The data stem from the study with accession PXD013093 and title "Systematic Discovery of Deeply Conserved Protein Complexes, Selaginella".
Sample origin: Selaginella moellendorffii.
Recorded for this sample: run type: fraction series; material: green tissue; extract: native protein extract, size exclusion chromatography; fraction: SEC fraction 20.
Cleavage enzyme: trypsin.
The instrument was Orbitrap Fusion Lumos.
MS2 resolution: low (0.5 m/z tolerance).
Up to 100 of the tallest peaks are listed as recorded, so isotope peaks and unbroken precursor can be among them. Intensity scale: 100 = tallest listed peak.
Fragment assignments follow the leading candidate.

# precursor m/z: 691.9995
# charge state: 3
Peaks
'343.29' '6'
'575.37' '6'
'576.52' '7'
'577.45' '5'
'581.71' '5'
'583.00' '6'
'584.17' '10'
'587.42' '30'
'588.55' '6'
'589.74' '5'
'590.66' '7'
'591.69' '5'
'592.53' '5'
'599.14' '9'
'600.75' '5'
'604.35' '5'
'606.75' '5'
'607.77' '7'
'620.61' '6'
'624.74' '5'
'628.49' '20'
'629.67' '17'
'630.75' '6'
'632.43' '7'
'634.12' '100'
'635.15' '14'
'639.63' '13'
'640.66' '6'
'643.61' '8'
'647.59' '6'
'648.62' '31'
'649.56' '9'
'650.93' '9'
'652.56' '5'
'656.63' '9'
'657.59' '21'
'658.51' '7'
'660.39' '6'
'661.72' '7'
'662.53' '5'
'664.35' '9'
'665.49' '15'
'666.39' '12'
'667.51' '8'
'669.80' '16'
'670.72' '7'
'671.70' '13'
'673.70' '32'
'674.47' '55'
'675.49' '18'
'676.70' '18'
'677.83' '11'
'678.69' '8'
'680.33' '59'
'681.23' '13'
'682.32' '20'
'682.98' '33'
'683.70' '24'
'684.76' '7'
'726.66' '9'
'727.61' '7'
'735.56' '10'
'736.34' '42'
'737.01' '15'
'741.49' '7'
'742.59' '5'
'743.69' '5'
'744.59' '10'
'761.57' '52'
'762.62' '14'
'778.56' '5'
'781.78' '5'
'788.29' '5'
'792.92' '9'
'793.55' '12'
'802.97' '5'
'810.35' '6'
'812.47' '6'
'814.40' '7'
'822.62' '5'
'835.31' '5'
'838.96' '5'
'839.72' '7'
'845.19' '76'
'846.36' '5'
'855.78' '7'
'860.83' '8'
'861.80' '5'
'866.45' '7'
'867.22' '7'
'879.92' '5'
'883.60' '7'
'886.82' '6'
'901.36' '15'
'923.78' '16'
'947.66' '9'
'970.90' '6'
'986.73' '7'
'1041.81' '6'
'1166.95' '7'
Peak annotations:
ion	m/z
b3	343.29
y5	587.42
y5 isotope	588.55
b6	604.35
b13-18^2+ or y19-18^3+	648.62
b13^2+	657.59
y6	674.47
y6 isotope	675.49
y14^2+	736.34
b7	741.49
b15^2+	744.59
y7	761.57
y7 isotope	762.62
b16^2+ or y16^2+	792.92
b18^2+	901.36
y18^2+	923.78
y9	947.66
Peptide: LDNFGGHPSTTSVSSPTDVR, probability 99%
PTMs: none
Molecular formula: C87H136N26O33
Calculated mass: 2072.9763 Da
Error: +0.2 ppm
Share of listed intensity explained: 27%
Backbone bonds with an ion: 9 of 19
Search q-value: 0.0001
Residues whose order the peaks leave open: L1-D2, F4-G6, P8-T11, S12-V13, P16-D18, V19-R20